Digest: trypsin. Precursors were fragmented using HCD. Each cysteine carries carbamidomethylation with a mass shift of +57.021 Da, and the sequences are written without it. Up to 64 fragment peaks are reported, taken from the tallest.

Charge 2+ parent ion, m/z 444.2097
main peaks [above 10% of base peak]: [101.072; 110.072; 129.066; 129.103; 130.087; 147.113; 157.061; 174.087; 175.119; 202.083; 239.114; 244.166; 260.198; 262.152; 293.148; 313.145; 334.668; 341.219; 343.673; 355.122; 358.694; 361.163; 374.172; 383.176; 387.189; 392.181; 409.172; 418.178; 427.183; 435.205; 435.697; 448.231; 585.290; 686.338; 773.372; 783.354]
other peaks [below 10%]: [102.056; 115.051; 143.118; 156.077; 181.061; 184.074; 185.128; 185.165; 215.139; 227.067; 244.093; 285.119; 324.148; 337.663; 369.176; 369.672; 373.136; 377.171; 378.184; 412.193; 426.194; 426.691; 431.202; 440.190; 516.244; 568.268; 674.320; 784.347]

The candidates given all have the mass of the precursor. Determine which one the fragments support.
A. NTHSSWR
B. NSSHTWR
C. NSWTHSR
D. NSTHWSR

D. The b and y ions that match come to 5 for A, 6 for B, 7 for C and 11 for D.

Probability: 0.99
What each peak is: 448.231 [y3] | 585.290 [y4] | 293.148 [y4 2+] | 110.072 [immonium H] | 686.338 [y5] | 262.152 [y2] | 387.189 [y6 2+] | 435.697 [prec-NH3 2+] | 343.673 [y5 2+] | 174.087 [a2] | 175.119 [y1] | 202.083 [b2] | 773.372 [y6] | 239.114 [int TH] | 435.205 [prec-H2O 2+] | 334.668 [y5-H2O 2+] | 285.119 [b3-H2O] | 378.184 [y6-H2O 2+] | 412.193 [a4] | 440.190 [b4] | 568.268 [y4-NH3] | 431.202 [y3-NH3] | 324.148 [int HW] | 184.074 [b2-H2O]